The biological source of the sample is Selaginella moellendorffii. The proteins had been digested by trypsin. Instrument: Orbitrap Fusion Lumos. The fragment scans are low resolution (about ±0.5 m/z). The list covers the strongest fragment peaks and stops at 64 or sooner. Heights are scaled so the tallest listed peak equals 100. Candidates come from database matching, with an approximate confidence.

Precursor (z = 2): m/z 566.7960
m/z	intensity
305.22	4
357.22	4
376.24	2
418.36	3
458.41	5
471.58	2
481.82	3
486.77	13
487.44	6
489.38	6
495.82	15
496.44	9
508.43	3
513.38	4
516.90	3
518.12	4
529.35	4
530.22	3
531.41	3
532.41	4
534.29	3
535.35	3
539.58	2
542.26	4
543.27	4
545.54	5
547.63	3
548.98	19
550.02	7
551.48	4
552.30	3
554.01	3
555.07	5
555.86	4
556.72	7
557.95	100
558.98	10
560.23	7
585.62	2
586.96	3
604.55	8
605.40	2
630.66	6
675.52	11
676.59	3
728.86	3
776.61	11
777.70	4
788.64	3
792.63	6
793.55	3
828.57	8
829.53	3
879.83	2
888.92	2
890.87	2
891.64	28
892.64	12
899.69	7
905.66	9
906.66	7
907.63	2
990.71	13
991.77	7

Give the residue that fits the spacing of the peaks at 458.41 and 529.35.
A difference of 70.94 is observed; it matches alanine (A), residue mass 71.04.

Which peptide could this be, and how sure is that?
AAVDTADALASK - confident, 99%

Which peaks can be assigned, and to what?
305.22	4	unknown
357.22	4	unknown
376.24	2	unknown
418.36	3	y4
458.41	5	b5
471.58	2	unknown
481.82	3	unknown
486.77	13	unknown
487.44	6	unknown
489.38	6	unknown
495.82	15	y10++
496.44	9	unknown
508.43	3	unknown
513.38	4	unknown
516.90	3	unknown
518.12	4	unknown
529.35	4	b6
530.22	3	unknown
531.41	3	unknown
532.41	4	unknown
534.29	3	unknown
535.35	3	unknown
539.58	2	unknown
542.26	4	unknown
543.27	4	unknown
545.54	5	unknown
547.63	3	unknown
548.98	19	unknown
550.02	7	unknown
551.48	4	unknown
552.30	3	unknown
554.01	3	unknown
555.07	5	unknown
555.86	4	unknown
556.72	7	unknown
557.95	100	parent-H2O++
558.98	10	unknown
560.23	7	unknown
585.62	2	unknown
586.96	3	unknown
604.55	8	y6
605.40	2	y6 isotope
630.66	6	unknown
675.52	11	y7
676.59	3	y7 isotope
728.86	3	unknown
776.61	11	y8
777.70	4	y8 isotope
788.64	3	unknown
792.63	6	unknown
793.55	3	unknown
828.57	8	b9
829.53	3	b9 isotope
879.83	2	unknown
888.92	2	unknown
890.87	2	unknown
891.64	28	y9
892.64	12	y9 isotope
899.69	7	b10
905.66	9	unknown
906.66	7	unknown
907.63	2	unknown
990.71	13	y10
991.77	7	y10 isotope

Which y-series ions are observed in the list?
y4, y6, y7, y8, y9 and y10.

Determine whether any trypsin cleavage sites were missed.
None.

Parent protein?
alanine--tRNA ligase (SELMODRAFT_422552, D8SIT1), residues 238 to 249.

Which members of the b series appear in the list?
b5, b6, b9 and b10.